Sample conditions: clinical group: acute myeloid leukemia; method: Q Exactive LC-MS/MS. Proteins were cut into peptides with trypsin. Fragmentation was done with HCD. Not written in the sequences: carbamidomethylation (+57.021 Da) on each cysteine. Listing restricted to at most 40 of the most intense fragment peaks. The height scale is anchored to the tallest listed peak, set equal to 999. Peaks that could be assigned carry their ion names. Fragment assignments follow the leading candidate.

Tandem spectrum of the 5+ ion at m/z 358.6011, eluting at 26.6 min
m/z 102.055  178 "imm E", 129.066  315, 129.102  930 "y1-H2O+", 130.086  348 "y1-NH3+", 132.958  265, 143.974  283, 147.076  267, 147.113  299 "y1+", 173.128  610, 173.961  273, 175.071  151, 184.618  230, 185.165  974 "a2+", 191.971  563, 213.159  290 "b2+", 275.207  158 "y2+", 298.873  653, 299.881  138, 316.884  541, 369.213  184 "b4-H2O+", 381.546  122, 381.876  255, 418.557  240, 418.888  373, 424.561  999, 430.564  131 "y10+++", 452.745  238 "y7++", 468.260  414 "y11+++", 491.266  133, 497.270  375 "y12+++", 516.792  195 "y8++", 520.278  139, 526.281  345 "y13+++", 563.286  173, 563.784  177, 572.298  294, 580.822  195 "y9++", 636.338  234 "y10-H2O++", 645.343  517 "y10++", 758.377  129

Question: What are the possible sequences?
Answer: VISSIEQKTERNEKK
Assignment confidence: near certain, 99%